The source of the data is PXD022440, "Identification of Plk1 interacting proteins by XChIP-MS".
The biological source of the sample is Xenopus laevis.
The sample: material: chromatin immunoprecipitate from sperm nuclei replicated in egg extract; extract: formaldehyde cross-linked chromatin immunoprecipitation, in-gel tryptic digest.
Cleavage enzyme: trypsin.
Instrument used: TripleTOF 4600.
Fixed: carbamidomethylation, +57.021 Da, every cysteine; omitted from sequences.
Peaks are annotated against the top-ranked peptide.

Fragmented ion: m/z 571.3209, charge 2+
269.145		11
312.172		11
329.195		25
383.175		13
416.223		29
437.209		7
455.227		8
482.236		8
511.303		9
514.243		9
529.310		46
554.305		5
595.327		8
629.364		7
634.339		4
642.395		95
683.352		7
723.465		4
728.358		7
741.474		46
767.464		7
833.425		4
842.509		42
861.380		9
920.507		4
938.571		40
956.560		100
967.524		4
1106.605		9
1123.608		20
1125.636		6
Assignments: 956.560 is y9 | 642.395 is y6 | 529.310 is y5 | 741.474 is y7 | 842.509 is y8 | 416.223 is y4 | 329.195 is y3 | 383.175 is b4-H2O | 312.172 is y3-NH3 | 511.303 is y5-H2O | 482.236 is b5-H2O | 595.327 is b6-H2O | 723.465 is y7-H2O | 967.524 is b10
What it could be:
1. GQNTVLLSGPR (99%)
Modified residues: none; Precursor mass error: +1.9 ppm; Bonds covered: 8 of 10; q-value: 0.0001; Order taken from the database: G1-Q2, G9-P10